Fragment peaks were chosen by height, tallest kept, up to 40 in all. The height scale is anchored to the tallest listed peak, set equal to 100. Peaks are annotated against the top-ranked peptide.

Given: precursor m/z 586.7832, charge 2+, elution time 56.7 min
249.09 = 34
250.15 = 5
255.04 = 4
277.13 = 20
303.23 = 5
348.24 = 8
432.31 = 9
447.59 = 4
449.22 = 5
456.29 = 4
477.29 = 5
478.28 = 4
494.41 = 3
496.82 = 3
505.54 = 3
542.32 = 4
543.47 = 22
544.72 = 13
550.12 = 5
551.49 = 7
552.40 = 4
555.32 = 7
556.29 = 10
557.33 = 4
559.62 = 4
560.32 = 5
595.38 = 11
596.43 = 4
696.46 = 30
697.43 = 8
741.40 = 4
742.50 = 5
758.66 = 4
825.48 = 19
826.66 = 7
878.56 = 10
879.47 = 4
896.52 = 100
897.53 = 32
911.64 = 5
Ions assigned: 303.23 y2 +QR, 432.31 y3 +E, 595.38 y4 +Y, 696.46 y5 +T, 825.48 y6 +E, 896.52 y7 +A, 277.13 b2 +YI, 348.24 b3 +A, 477.29 b4 +E, 741.40 b6 +TY, 878.56 y7-H2O, 560.32 b5-H2O, 249.09 a2, 596.43 y4 isotope, 697.43 y5 isotope, 826.66 y6 isotope, 897.53 y7 isotope
Top hit: YIAETYEQR
Match probability: 0.99
Modified residues: none
Chemical formula: C52H77N13O18
Backbone bonds with an ion: 6 of 8

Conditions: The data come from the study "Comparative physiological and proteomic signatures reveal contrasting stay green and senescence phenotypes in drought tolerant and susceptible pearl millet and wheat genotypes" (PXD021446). Organisms in this study: Triticum aestivum and [Pennisetum] glaucum subsp. monodii. SDS/phenol protein extraction, SDS-PAGE pre-fractionation, in-gel trypsin digestion; 1 µg peptides on EASY-Spray C18 50 cm column, 90 min gradient, nESI-MS/MS on LTQ Orbitrap Elite, top-20 CID data-dependent acquisition; NSAF label-free quantification. Sample conditions: extract: total protein, SDS-PAGE pre-fractionated, in-gel tryptic digest. Digestion enzyme: trypsin. Tandem mass spectra were obtained on LTQ Orbitrap Elite by means of CID fragmentation. Low-resolution MS/MS; allow 0.5 m/z on fragment masses.